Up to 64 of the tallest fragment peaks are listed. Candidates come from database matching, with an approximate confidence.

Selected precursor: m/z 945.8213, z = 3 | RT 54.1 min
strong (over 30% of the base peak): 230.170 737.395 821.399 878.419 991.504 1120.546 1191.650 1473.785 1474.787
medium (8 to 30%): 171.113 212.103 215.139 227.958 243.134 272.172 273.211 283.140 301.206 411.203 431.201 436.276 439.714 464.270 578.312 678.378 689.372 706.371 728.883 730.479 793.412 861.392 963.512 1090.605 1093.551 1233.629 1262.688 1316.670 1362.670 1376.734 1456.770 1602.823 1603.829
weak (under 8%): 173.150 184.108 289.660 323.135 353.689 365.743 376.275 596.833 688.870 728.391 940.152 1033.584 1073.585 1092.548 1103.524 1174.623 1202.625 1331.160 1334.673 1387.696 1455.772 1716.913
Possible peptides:
  [TMT6plex]-AYNQDGLELEPNATGSSETK[TMT6plex]PR (99%)
PTMs: a TMT 6/10/11-plex tag on the N-terminus and a TMT 6/10/11-plex tag on K20 | Chemical formula: C115[13C]8H197N31[15N]2O43 | Theoretical neutral mass: 2834.4452 Da | Mass error: -1.1 ppm | Species: Drosophila melanogaster | Observed mass: 2834.442 Da | Residues the ladder does not order: S16-E18, T19-K20, P21-R22
Peak identities: 272.172 (y2); 730.479 (y4); 365.743 (y4++); 1033.584 (y7); 1090.605 (y8); 1191.650 (y9); 1262.688 (y10); 1376.734 (y11); 688.870 (y11++); 1473.785 (y12); 737.395 (y12++); 1602.823 (y13); 301.206 (b1); 464.270 (b2); 578.312 (b3); 706.371 (b4); 821.399 (b5); 878.419 (b6); 991.504 (b7); 1120.546 (b8); 1233.629 (b9); 1362.670 (b10); 1073.585 (y8-NH3); 1174.623 (y9-NH3); 1455.772 (y12-H2O); 1456.770 (y12-NH3); 728.391 (y12-H2O++); 728.883 (y12-NH3++); 861.392 (b6-NH3); 1103.524 (b8-NH3); 273.211 (a1); 436.276 (a2); 678.378 (a4); 963.512 (a7); 1092.548 (a8); 1334.673 (a10); 940.152 (precursor-NH3+++); 171.113 (internal GL); 184.108 (internal PN-CO); 212.103 (internal PN); 215.139 (internal LE-CO); 243.134 (internal LE); 283.140 (internal PNA); 230.170 (whole tag); 689.372 (y11++ 13C); 1474.787 (y12 13C); 1603.829 (y13 13C)

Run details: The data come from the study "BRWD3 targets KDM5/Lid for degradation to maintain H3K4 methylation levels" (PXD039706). Taxonomy: Drosophila melanogaster. Sample details: material: embryos; time: 18-24 h after egg laying; extract: anti-HA immunoprecipitation; mixed conditions: BRWD3-HA IP and Oregon-R control IP, 3 replicates each. Protein cleavage by trypsin. Instrument = Orbitrap Fusion; fragmentation = HCD.